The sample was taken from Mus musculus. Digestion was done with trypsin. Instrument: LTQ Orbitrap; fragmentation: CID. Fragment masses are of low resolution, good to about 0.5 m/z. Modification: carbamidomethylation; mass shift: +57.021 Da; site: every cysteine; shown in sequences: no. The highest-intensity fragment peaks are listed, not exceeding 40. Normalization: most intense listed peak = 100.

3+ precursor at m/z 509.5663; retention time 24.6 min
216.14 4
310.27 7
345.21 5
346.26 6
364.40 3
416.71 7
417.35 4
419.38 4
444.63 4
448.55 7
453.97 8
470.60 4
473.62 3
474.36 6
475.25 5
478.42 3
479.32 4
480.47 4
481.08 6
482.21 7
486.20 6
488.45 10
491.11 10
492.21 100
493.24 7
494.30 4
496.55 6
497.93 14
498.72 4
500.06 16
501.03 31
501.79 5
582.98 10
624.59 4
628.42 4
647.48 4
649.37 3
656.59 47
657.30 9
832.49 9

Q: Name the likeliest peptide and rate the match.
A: SQM(ox)EEEKTEMIR, strong

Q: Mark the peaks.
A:
492.21	b(4)
656.59	y(10)++
582.98	y(9)++
453.97	y(7)++
493.24	b(4) isotope
345.21	b(3)-H2O
216.14	b(2)
419.38	y(3)
649.37	y(5)

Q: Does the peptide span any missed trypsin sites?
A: 1, on the C-terminal side of K7.